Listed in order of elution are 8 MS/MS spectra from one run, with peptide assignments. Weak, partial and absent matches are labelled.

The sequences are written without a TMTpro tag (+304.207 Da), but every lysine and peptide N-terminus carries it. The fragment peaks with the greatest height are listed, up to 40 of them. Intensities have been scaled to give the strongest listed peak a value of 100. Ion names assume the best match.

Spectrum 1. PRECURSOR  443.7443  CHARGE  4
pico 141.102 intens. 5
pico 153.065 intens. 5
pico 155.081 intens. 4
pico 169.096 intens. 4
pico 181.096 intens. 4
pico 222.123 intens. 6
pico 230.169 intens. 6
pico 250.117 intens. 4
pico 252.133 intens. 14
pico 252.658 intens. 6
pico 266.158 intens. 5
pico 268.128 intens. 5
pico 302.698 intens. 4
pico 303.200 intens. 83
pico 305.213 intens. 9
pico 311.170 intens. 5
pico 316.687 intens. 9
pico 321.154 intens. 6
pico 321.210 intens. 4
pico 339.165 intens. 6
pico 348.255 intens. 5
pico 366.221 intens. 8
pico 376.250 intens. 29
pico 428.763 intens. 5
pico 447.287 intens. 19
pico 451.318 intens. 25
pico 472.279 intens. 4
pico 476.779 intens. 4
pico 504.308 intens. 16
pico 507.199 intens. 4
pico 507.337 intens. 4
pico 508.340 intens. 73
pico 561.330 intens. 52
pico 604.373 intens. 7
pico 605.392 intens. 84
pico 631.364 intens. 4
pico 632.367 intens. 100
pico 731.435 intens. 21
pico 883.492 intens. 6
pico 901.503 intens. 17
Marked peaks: [(141.102, "int. PA-CO"), (155.081, "int. PG"), (169.096, "int. PA"), (303.200, "y3 2+"), (305.213, "intact tag"), (348.255, "a1"), (376.250, "b1"), (428.763, "y6-H3PO4 2+"), (447.287, "b2"), (451.318, "y1"), (472.279, "y7-H3PO4 2+"), (504.308, "b3"), (508.340, "y2"), (561.330, "b4"), (604.373, "a5"), (605.392, "y3"), (632.367, "b5"), (731.435, "b6"), (901.503, "b8-H3PO4")]
Candidates, best first: {"AAGGAVST(ph)PAPGK": "very likely, 90%", "AAGGAVS(ph)TPAPGK": "long shot, 5%"}
Positional isomers that this scan does not fully resolve.

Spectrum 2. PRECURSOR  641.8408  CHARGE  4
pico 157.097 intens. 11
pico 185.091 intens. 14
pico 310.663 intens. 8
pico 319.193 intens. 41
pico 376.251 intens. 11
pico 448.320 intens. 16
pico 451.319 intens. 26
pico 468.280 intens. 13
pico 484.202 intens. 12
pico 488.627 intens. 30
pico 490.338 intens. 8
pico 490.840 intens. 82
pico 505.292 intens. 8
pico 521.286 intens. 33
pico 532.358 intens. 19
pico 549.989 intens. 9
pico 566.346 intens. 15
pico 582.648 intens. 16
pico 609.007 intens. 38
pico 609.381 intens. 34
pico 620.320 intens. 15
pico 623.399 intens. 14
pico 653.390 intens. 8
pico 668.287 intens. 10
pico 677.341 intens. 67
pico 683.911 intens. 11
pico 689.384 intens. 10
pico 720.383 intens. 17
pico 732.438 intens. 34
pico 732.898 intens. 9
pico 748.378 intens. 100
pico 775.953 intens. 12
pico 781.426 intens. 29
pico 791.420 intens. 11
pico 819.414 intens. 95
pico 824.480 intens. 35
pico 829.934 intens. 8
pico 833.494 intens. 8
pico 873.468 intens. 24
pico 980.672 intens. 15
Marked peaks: [(157.097, "int. PS-CO"), (185.091, "int. PS"), (376.251, "b1"), (451.319, "y1"), (490.840, "y3 2+"), (505.292, "b2"), (521.286, "y8 3+"), (532.358, "y4-H3PO4 2+"), (582.648, "y10 3+"), (620.320, "b3"), (677.341, "b4"), (683.911, "y7-H3PO4 2+"), (689.384, "y6 2+"), (720.383, "a5"), (732.438, "y8-H3PO4 2+"), (732.898, "y7 2+"), (748.378, "b5"), (775.953, "y9-H3PO4 2+"), (781.426, "y8 2+"), (791.420, "a6"), (819.414, "b6"), (824.480, "y10-H3PO4 2+"), (873.468, "y10 2+"), (980.672, "y3")]
Candidates, best first: {"AEDGAAPSPSSET(ph)PKK": "very likely, 95%"}

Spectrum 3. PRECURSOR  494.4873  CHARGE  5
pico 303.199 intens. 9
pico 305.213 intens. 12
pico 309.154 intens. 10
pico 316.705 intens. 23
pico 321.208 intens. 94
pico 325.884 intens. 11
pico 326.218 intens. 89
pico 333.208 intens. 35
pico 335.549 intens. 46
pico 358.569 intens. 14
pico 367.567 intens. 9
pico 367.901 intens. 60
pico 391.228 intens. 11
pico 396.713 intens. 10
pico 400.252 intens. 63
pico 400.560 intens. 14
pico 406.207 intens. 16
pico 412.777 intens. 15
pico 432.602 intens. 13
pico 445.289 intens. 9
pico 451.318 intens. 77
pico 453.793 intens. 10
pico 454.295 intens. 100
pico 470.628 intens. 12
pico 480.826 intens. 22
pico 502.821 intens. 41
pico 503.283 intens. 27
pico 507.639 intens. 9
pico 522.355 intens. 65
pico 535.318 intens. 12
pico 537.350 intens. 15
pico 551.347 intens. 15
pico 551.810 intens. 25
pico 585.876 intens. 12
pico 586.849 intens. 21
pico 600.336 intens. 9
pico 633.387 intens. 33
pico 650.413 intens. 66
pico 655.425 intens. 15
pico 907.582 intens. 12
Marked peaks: [(305.213, "intact tag"), (412.777, "b2 2+"), (451.318, "y1"), (454.295, "b3-H3PO4 2+"), (502.821, "b4-H3PO4 2+"), (503.283, "b3 2+"), (522.355, "y2"), (551.347, "b5-H3PO4 2+"), (551.810, "b4 2+"), (586.849, "y8 2+"), (600.336, "b5 2+"), (633.387, "y3-NH3"), (650.413, "y3"), (907.582, "b3-H3PO4")]
Candidates, best first: {"SKT(ph)PPPPPQTVQAK": "very likely, 95%"}

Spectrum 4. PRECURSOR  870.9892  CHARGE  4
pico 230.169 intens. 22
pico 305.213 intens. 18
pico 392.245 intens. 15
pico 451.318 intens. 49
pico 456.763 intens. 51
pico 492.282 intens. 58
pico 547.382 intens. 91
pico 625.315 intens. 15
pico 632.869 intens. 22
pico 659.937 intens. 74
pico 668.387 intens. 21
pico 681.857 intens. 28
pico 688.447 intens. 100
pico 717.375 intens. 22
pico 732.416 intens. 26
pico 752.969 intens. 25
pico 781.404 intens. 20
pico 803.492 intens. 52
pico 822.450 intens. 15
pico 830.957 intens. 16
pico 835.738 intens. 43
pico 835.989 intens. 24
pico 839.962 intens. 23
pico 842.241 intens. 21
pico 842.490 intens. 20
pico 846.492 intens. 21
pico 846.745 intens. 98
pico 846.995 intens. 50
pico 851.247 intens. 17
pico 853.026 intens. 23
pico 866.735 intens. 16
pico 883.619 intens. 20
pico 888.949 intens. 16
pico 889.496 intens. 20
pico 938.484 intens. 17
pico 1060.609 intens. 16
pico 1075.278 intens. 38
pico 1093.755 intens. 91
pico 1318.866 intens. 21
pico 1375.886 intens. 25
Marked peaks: [(305.213, "intact tag"), (392.245, "b1"), (451.318, "y1"), (456.763, "b6-H3PO4 2+"), (492.282, "b7-H3PO4 2+"), (547.382, "y4 2+"), (625.315, "b9 2+"), (632.869, "b10-H3PO4 2+"), (659.937, "y7 2+"), (668.387, "b11-H3PO4 2+"), (681.857, "b10 2+"), (688.447, "y8 2+"), (717.375, "b11 2+"), (732.416, "b12-H3PO4 2+"), (752.969, "y9 2+"), (781.404, "b12 2+"), (803.492, "y10 2+"), (839.962, "b14-H3PO4 2+"), (846.492, "parent-H3PO4 4+"), (853.026, "y11 2+"), (866.735, "parent-NH3 4+"), (883.619, "y2"), (888.949, "b14 2+"), (889.496, "b15-H3PO4 2+"), (938.484, "b15 2+"), (1093.755, "y4"), (1318.866, "y7"), (1375.886, "y8")]
Candidates, best first: {"SPRPTS(ph)APAIAQSQVTEGPGAPIKK": "likely, 80%", "SPRPT(ph)SAPAIAQSQVTEGPGAPIKK": "long shot, 15%"}
Positional isomers that this scan does not fully resolve.

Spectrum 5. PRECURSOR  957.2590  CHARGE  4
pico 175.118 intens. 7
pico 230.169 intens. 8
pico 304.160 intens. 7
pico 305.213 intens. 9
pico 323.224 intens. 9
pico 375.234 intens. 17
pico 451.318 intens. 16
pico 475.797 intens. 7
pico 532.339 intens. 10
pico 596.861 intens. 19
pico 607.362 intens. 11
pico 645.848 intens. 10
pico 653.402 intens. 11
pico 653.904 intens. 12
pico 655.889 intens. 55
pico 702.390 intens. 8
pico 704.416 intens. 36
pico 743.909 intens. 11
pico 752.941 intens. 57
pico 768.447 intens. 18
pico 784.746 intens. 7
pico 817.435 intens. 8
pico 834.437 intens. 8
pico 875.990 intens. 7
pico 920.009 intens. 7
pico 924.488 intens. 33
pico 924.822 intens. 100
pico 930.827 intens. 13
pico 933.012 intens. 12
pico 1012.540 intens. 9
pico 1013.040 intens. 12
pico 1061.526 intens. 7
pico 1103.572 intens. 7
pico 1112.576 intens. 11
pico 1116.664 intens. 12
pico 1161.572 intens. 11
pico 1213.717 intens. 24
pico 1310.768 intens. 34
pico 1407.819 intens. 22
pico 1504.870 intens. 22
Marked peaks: [(175.118, "y1"), (305.213, "intact tag"), (375.234, "y3"), (475.797, "b4-H3PO4 2+"), (532.339, "b5-H3PO4 2+"), (596.861, "b6-H3PO4 2+"), (607.362, "y8 2+"), (645.848, "b6 2+"), (653.402, "b7-H3PO4 2+"), (653.904, "b7-H3PO4 2+ 13C"), (655.889, "y9 2+"), (702.390, "b7 2+"), (704.416, "y10 2+"), (743.909, "b8-H2O 2+"), (752.941, "y11 2+"), (768.447, "b9-H3PO4 2+"), (817.435, "b9 2+"), (875.990, "b11-H3PO4 2+"), (1012.540, "b14-H3PO4 2+"), (1013.040, "b14-H3PO4 2+ 13C"), (1061.526, "b14 2+"), (1112.576, "b16-H3PO4 2+"), (1116.664, "y7"), (1161.572, "b16 2+"), (1213.717, "y8"), (1310.768, "y9"), (1407.819, "y10"), (1504.870, "y11")]
Candidates, best first: {"S(ph)KGSLEITESQSADAEPPPPPKPDLSR": "likely, 70%", "SKGS(ph)LEITESQSADAEPPPPPKPDLSR": "long shot, 30%"}
Positional isomers that this scan does not fully resolve.

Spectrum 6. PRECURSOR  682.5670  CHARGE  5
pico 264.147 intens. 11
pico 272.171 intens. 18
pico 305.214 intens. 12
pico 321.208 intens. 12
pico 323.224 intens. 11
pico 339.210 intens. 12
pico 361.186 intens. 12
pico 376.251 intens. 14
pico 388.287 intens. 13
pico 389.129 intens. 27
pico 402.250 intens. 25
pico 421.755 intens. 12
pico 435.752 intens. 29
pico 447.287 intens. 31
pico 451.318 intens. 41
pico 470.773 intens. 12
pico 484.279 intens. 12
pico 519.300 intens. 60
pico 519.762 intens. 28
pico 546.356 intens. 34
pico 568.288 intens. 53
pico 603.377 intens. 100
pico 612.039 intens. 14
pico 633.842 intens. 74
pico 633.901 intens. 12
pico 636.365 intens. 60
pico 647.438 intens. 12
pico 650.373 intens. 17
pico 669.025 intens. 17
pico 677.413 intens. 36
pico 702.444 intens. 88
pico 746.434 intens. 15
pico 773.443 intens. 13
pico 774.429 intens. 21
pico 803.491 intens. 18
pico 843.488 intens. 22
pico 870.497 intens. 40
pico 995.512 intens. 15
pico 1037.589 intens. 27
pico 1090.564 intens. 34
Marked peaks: [(305.214, "intact tag"), (339.210, "y3 2+"), (376.251, "b1"), (447.287, "b2"), (451.318, "y1"), (470.773, "y6-H3PO4 2+"), (519.300, "y7-H3PO4 2+"), (519.762, "y6 2+"), (546.356, "b3"), (568.288, "y7 2+"), (603.377, "b4"), (669.025, "y12 3+"), (677.413, "y3"), (702.444, "b5"), (746.434, "y4-H3PO4"), (773.443, "int. PNKE"), (803.491, "b6"), (843.488, "y5-H3PO4"), (870.497, "int. PPNKE"), (1037.589, "y7-H3PO4")]
Candidates, best first: {"AAVGVTGNDITTPPNKEPPPS(ph)PEK": "near certain, 99%"}

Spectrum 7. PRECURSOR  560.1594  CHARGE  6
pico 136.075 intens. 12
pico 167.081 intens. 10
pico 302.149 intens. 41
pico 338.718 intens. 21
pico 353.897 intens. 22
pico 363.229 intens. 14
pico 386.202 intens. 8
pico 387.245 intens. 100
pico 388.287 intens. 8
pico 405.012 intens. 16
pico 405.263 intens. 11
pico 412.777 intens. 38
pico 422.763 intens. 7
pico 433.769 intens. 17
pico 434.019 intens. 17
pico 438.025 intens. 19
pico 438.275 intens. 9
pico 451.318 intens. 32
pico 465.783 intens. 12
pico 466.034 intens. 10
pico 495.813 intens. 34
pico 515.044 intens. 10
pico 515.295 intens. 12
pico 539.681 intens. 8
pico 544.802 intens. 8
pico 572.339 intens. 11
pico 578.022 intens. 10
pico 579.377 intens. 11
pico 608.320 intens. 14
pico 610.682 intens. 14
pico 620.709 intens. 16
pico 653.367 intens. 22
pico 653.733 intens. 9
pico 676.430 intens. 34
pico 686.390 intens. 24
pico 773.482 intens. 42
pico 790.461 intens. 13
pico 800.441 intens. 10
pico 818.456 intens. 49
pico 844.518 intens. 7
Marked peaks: [(338.718, "y3 2+"), (387.245, "y4 2+"), (412.777, "b2 2+"), (422.763, "y5 2+"), (451.318, "y1"), (495.813, "b4-H3PO4 2+"), (544.802, "b4 2+"), (572.339, "b7 3+"), (579.377, "y2"), (610.682, "b8 3+"), (653.367, "b9 3+"), (676.430, "y3"), (686.390, "b10 3+"), (773.482, "y4"), (800.441, "b14 3+"), (844.518, "y5")]
Candidates, best first: {"SKPS(ph)PPKDQVLGDGIAPPQK": "very likely, 95%"}

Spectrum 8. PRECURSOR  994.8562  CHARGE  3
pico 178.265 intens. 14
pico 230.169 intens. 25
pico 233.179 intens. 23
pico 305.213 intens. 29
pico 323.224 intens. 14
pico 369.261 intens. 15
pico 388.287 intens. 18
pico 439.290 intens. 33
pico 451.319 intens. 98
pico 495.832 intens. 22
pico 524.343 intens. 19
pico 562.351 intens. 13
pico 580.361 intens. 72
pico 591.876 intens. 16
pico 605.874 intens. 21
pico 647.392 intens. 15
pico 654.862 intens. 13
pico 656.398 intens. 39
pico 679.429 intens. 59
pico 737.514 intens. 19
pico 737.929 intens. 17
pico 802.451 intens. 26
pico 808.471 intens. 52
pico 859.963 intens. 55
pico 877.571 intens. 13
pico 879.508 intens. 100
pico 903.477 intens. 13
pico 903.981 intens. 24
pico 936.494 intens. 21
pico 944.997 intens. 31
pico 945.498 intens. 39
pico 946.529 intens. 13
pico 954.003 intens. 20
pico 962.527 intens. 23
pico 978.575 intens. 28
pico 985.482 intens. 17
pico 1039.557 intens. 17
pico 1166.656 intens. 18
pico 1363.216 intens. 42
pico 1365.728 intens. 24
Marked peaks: [(305.213, "intact tag"), (369.261, "b1 2+"), (439.290, "b3-H3PO4 2+"), (451.319, "y1"), (495.832, "b4-H3PO4 2+"), (524.343, "b5-H3PO4 2+"), (562.351, "y2-H2O"), (580.361, "y2"), (605.874, "b6-H3PO4 2+"), (654.862, "b6 2+"), (656.398, "b7-H3PO4 2+"), (679.429, "y3"), (737.514, "b1"), (737.929, "b8-H3PO4 2+"), (802.451, "b9-H3PO4 2+"), (808.471, "y4"), (859.963, "b10-H3PO4 2+"), (877.571, "b3-H3PO4"), (879.508, "y5"), (903.477, "b11-H3PO4 2+"), (903.981, "b11-H3PO4 2+ 13C"), (954.003, "b12-H3PO4 2+"), (978.575, "y6"), (1166.656, "y8")]
Candidates, best first: {"KAS(ph)IGYTYEDSTVAEVEK": "near certain, 99%"}

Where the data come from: Experimental condition: fraction: 1. The proteins were cleaved with trypsin. Acquired with HCD fragmentation.